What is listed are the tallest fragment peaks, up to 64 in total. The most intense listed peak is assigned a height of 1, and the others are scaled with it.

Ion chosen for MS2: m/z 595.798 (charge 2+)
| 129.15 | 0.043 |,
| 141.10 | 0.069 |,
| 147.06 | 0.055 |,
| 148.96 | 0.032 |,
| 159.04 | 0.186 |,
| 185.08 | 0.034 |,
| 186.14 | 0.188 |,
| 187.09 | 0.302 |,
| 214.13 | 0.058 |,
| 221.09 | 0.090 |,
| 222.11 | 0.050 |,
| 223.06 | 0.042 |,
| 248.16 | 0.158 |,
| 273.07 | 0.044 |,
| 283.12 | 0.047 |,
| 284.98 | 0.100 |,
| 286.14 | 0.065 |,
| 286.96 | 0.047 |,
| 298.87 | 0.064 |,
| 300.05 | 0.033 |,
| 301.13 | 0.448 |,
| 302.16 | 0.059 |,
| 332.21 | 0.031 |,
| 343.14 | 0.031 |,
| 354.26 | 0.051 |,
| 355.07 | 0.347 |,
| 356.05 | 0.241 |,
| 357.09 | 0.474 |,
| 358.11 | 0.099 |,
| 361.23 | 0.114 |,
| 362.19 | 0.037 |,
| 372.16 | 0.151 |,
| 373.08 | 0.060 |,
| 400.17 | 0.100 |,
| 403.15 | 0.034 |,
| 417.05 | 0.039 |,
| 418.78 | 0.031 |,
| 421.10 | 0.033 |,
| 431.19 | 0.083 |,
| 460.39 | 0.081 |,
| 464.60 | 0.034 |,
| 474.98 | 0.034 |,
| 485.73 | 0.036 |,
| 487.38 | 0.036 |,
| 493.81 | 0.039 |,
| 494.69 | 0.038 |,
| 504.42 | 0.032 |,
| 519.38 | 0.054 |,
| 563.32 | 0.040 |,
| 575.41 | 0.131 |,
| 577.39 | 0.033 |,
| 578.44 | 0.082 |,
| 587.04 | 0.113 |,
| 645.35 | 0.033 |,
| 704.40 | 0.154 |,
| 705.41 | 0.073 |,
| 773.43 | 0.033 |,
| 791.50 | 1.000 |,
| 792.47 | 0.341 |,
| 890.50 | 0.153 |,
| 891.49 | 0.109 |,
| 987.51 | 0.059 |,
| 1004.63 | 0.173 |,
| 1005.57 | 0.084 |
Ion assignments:
y(1)-H2O+ 129.15
y(1)+ 147.06
a(2)+ 159.04
b(2)+ 187.09
y(2)+ 248.16
a(3)+ 273.07
b(3)-H2O+ 283.12
b(3)+ 301.13
y(3)+ 361.23
y(3)+ isotope 362.19
a(4)+ 372.16
b(4)+ 400.17
y(4)+ 460.39
y(5)+ 575.41
precursor-H2O++ 587.04
y(6)+ 704.40
y(6)+ isotope 705.41
y(7)-H2O+ 773.43
y(7)+ 791.50
y(7)+ isotope 792.47
y(8)+ 890.50
y(8)+ isotope 891.49
y(9)-NH3+ 987.51
y(9)+ 1004.63
y(9)+ isotope 1005.57
Possible peptides: {"GENVSEDVITK": "99%"}
PTMs: none
Elemental formula: C49H83N13O21
Calculated monoisotopic mass: 1189.5826 Da
Taxon: Ruminiclostridium cellulolyticum
Order not shown by the fragments: G1-E2

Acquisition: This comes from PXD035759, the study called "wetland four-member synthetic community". Digestion of the proteins employed trypsin. Measured on LTQ Orbitrap Elite (HCD). Fragment m/z values are accurate only to about 0.5.